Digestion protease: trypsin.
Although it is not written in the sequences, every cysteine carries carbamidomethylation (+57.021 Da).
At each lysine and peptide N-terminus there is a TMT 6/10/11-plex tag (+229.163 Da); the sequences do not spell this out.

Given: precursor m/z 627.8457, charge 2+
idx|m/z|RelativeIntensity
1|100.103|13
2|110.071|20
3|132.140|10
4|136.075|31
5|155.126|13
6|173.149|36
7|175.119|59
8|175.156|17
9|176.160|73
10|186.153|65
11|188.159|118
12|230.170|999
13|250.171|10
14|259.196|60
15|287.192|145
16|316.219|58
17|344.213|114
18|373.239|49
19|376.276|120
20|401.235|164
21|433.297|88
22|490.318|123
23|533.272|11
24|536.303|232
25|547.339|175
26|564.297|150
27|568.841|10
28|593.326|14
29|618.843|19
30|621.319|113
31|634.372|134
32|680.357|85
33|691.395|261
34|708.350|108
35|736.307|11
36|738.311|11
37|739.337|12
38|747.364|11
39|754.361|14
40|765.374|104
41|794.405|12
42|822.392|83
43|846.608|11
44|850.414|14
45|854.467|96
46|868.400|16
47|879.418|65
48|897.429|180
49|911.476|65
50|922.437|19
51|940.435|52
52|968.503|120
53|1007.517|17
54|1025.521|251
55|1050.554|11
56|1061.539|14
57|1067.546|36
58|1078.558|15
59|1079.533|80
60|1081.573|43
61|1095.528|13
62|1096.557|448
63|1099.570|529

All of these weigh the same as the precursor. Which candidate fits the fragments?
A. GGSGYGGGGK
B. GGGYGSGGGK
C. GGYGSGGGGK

Option B. b and y ions matched: 12 for A, 17 for B and 14 for C.

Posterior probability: 0.99
Matched peaks:
230.170  tag ion
691.395  y6
536.303  a4
547.339  y4
401.235  b3
564.297  b4
287.192  b1
634.372  y5
490.318  y3
968.503  y9
376.276  y1
344.213  b2
621.319  b5
708.350  b6
765.374  b7
433.297  y2
680.357  a6
822.392  b8
911.476  y8
879.418  b9
259.196  a1
316.219  a2
373.239  a3
136.075  imm Y
618.843  prec-H2O++
593.326  a5
747.364  b7-H2O